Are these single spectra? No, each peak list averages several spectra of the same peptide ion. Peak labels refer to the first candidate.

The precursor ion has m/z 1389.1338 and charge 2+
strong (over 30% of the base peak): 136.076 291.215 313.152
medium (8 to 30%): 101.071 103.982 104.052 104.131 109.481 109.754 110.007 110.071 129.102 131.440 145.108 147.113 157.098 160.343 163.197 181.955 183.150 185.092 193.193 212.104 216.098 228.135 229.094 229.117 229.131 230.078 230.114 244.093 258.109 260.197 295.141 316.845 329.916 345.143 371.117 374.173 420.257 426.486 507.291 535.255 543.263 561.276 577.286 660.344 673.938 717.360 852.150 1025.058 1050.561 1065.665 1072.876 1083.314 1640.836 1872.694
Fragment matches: 291.215 y1, 420.257 y2, 507.291 y3, 561.276 b4, 660.344 b5, 543.263 b4-H2O, 145.108 intact tag
Top candidate: (itraq4)-NSNTVDS(ph)SENVEEVVDNLTSEK(itraq4), probability 30%; alternatively (itraq4)-NSNTVDSS(ph)ENVEEVVDNLTSEK(itraq4), probability 15%; alternatively (itraq4)-NSNTVDSSENVEEVVDNLT(ph)SEK(itraq4), probability 15%

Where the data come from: Sample species: Plasmodium falciparum. Fragmentation = HCD.